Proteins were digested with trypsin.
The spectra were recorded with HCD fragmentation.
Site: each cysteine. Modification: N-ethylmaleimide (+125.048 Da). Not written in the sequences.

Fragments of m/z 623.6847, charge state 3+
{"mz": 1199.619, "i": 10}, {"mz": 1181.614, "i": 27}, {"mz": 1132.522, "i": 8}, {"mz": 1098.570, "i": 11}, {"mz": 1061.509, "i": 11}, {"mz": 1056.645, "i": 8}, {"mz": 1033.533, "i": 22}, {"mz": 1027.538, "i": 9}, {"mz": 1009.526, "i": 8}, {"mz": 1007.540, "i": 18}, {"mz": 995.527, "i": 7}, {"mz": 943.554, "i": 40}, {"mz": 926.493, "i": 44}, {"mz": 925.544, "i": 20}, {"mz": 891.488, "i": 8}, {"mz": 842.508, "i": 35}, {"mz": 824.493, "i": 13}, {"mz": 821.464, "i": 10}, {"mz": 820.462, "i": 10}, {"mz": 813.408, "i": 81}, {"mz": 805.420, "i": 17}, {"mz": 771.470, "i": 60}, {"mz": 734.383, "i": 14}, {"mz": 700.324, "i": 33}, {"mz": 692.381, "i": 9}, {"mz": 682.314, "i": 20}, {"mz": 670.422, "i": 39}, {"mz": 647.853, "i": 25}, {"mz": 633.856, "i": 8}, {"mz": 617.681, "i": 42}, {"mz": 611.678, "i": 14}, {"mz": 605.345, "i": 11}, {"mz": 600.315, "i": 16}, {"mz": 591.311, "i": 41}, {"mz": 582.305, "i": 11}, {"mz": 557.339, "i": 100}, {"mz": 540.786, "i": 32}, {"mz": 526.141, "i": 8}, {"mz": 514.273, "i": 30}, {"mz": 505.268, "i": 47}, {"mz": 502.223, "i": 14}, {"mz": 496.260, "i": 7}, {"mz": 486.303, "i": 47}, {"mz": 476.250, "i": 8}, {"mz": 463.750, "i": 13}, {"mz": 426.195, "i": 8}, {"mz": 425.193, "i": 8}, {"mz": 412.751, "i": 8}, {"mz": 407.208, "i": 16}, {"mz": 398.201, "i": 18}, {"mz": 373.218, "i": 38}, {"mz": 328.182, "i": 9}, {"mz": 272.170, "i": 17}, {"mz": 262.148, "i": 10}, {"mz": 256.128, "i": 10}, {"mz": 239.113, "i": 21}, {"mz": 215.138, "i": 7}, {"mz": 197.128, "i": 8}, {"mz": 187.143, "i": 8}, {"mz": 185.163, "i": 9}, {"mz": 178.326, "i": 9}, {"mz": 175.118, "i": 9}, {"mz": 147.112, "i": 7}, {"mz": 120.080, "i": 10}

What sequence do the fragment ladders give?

The neutral mass of the precursor (m/z 623.6847, 3+) is 1868.032 Da.

Start at 19.018 (water plus a proton) and follow the y series from the C-terminus:
y1 175.118: +156.100 = R
y2 272.170: +97.052 = P
y3 373.218: +101.048 = T
y4 486.303: +113.085 = L/I
y5 557.339: +71.036 = A
y6 670.422: +113.083 = L/I
y7 771.470: +101.048 = T
y8 842.508: +71.038 = A
y9 943.554: +101.046 = T
y10 1056.645: +113.091 = L/I
Going from the last y ion to the whole peptide (MH+): 812.39 = a stretch that the mass alone does not identify

b ladder from the N-terminus, baseline proton = 1.007:
b? 502.223: +501.216 = a stretch that the mass alone does not identify
b? 700.324: +198.101 = possibly P + T (order not shown)
b? 813.408: +113.084 = L/I
b? 926.493: +113.085 = L/I
b? 1027.538: +101.045 = T
b? 1098.570: +71.032 = A
b? 1199.619: +101.049 = T

Putting the steps together: <501.216><198.101>LLTATLALTPR. This is not a full sequence. Leu and Ile weigh the same, so both are written L.

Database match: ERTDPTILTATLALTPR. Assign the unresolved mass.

501.216 = ERTD (calculated 501.218)
198.101 = PT (calculated 198.100)
The peptide's calculated mass is 1868.037 Da.

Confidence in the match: very strong
Ion assignments: y1 (175.118); int. TI-CO (187.143); int. TI-H2O (197.128); int. TI (215.138); y2 (272.170); y3 (373.218); b7-H2O^2 (398.201); b7^2 (407.208); y8-H2O^2 (412.751); b8^2 (463.750); y4 (486.303); b4 (502.223); b9-H2O^2 (505.268); b9^2 (514.273); b10-H2O^2 (540.786); y5 (557.339); b11-H2O^2 (591.311); b11^2 (600.315); precursor-H2O^3 (617.681); b12-H2O^2 (647.853); y6 (670.422); b6-H2O (682.314); b13^2 (692.381); b6 (700.324); y7 (771.470); b7 (813.408); y8-H2O (824.493); y8 (842.508); y9-H2O (925.544); b8 (926.493); y9 (943.554); b9-H2O (1009.526); b9 (1027.538); y10 (1056.645); b10 (1098.570); b11-H2O (1181.614); b11 (1199.619)